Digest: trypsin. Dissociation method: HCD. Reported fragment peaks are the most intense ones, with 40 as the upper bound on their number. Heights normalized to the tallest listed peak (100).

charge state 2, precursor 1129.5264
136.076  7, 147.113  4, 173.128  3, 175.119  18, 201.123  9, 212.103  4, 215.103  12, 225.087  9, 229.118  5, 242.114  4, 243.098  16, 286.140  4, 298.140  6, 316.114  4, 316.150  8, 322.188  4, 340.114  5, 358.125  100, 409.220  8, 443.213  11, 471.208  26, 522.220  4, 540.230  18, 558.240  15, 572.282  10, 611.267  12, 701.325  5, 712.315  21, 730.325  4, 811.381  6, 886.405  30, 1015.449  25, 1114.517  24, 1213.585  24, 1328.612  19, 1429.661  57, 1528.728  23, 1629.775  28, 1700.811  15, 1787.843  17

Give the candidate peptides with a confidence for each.
(+42.01)-AEDLSATVTDVVEGQEYSFR - 0.99

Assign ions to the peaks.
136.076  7 Y immonium, 147.113  4 n/a, 173.128  3 int. LS-CO, 175.119  18 y1, 201.123  9 int. LS, 212.103  4 n/a, 215.103  12 a2, 225.087  9 b2-H2O, 229.118  5 int. DL, 242.114  4 n/a, 243.098  16 b2, 286.140  4 int. VEG, 298.140  6 int. DLS-H2O, 316.114  4 n/a, 316.150  8 int. DLS, 322.188  4 y2, 340.114  5 b3-H2O, 358.125  100 b3, 409.220  8 y3, 443.213  11 a4, 471.208  26 b4, 522.220  4 n/a, 540.230  18 b5-H2O, 558.240  15 b5, 572.282  10 y4, 611.267  12 b6-H2O, 701.325  5 y5, 712.315  21 b7-H2O, 730.325  4 b7, 811.381  6 b8-H2O, 886.405  30 y7, 1015.449  25 y8, 1114.517  24 y9, 1213.585  24 y10, 1328.612  19 y11, 1429.661  57 b14, 1528.728  23 y13, 1629.775  28 y14, 1700.811  15 y15, 1787.843  17 y16

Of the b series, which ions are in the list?
b2, b3, b4, b5, b7 and b14.